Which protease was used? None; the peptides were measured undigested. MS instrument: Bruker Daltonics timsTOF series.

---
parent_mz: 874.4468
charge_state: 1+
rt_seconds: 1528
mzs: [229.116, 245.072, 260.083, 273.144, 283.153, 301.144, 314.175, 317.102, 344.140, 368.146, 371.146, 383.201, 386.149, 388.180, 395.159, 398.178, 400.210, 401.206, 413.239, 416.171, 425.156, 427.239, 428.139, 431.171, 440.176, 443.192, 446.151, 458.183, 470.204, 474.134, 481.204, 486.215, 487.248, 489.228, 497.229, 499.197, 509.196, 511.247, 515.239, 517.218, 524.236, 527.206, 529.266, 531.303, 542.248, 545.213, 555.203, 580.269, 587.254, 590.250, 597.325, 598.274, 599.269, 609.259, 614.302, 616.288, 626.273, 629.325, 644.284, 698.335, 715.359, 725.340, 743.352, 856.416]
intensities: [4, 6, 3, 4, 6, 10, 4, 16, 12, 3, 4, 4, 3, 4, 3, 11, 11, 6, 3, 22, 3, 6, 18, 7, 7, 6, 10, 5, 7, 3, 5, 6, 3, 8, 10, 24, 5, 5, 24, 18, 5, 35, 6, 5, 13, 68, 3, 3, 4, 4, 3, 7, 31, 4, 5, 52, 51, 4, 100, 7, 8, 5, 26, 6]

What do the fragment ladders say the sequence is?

Neutral mass 873.440 Da (precursor m/z 874.4468, 1+).

Series: b; read from: N-terminus; start: a proton (1.007):
b2 229.116: +228.109 = a gap that could be D + L/I, or E + V, or M + P
b3 344.140: +115.024 = D
b4 431.171: +87.031 = S
b 545.213: +114.042 = a mass that would fit N, or G + G
b 644.284: +99.071 = V
b 743.352: +99.068 = V
What is left from the last b ion to MH+ less water: 113.08 = L/I

Result: [228.109]DS[114.042]VVL, incomplete where a mass is shown. L = Leu or Ile.

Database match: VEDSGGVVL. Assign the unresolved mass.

Gap 228.109 -> VE (228.111)
Gap 114.042 -> GG (114.043)
Calculated mass 873.444 Da; observed 873.440 Da.

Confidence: 0.99
Annotation:
m/z 531.30: y(6)
m/z 229.12: b(2)
m/z 344.14: b(3)
m/z 431.17: b(4)
m/z 545.21: b(6)
m/z 644.28: b(7)
m/z 743.35: b(8)
m/z 527.21: b(6)-H2O
m/z 626.27: b(7)-H2O
m/z 725.34: b(8)-H2O
m/z 517.22: a(6)
m/z 616.29: a(7)
m/z 715.36: a(8)
m/z 856.42: precursor-H2O
m/z 245.07: int ED
m/z 260.08: int DSG
m/z 301.14: int SGGV
m/z 317.10: int DSGG